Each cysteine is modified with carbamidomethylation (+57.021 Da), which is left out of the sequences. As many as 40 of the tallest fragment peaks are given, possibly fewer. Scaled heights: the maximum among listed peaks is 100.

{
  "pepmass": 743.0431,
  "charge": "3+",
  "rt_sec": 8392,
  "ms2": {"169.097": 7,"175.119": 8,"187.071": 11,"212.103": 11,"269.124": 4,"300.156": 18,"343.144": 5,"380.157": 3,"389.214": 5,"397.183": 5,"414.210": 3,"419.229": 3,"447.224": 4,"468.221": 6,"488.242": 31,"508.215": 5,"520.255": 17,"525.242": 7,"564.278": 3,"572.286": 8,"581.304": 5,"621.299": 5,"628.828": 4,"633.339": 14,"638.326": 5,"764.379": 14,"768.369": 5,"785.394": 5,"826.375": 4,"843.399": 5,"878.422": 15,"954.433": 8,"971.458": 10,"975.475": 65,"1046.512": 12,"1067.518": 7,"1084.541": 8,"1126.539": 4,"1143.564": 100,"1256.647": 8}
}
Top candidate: GELFGPGNAQLPAPNMLMVDR 90%
Formula: C97H155N27O29S2
Explained intensity: 91%
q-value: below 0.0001
Neutral mass: 2226.107 Da
Order not fixed by the main ion series: G1-E2, G5-G7, N8-A9, V19-D20
Identified fragments: 1143.56 [y10] | 975.48 [y8] | 488.24 [y8(2+)] | 300.16 [b3] | 520.26 [y4] | 878.42 [y7] | 633.34 [y5] | 764.38 [y6] | 1046.51 [y9] | 187.07 [b2] | 212.10 [internal-PN] | 971.46 [b10] | 175.12 [y1] | 1084.54 [b11] | 954.43 [b10-NH3] | 1256.65 [y11] | 572.29 [y10(2+)] | 169.10 [internal-PA] | 1067.52 [b11-NH3] | 468.22 [internal-PGNAQ] | 389.21 [y3] | 581.30 [internal-PGNAQL] | 785.39 [y14(2+)] | 343.14 [internal-PNM] | 843.40 [b9] | 269.12 [internal-PGN] | 826.38 [b9-NH3] | 1126.54 [y10-NH3] | 447.22 [b4] | 628.83 [y11(2+)] | 419.23 [a4]

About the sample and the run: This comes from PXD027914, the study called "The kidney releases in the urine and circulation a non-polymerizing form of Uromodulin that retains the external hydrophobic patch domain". Proteins were subjected to digestion with trypsin. Fragmentation type: HCD.